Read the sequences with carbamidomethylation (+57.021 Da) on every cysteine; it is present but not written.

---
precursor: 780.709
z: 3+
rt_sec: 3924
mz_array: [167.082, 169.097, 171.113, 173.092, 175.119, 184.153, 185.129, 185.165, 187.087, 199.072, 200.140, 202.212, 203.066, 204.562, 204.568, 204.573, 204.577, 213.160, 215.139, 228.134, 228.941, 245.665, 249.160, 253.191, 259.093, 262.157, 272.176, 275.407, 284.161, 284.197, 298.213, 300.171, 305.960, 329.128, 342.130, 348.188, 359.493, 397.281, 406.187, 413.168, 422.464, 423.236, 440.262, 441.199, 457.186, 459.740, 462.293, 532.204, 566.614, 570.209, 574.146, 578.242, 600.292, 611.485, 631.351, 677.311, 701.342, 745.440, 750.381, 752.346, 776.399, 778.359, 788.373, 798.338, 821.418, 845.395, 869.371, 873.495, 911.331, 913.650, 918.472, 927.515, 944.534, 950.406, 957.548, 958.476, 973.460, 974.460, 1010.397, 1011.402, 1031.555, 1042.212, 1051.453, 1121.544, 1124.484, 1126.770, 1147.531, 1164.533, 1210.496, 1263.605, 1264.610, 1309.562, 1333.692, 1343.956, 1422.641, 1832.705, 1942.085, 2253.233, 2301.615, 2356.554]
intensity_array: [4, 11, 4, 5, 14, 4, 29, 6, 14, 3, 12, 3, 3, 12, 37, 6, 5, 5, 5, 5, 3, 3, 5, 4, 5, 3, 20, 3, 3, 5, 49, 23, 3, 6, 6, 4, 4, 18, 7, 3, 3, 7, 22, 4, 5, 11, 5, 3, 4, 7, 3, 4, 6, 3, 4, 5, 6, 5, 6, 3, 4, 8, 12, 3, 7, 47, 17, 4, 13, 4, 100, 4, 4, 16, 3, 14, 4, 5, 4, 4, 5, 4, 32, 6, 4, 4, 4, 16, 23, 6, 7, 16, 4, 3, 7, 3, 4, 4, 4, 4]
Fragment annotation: y4 462.29; y6 +CQ 750.38; y7 +A 821.42; y8 +P 918.47; y8^2 459.74; y9 +L 1031.56; b2 +LW 300.17; b6 798.34; b7 +A 869.37; b10 +PED 1210.50; b11 +V 1309.56; b12 +L 1422.64; a2 272.18; PAC internal 329.13; PED internal 342.13; APED internal 413.17; PEDV internal 441.20; PACQ internal 457.19
Candidates:
#1 LWCNSHAPEDVLPACQTTLK (0.90)
PTMs: only the fixed ones
Molecular formula: C101H158N28O32S2
Intensity explained: 29%
Precursor neutral mass: 2339.105 Da

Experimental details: Enzymatic digestion was performed using trypsin. Instrument for these spectra: Q Exactive.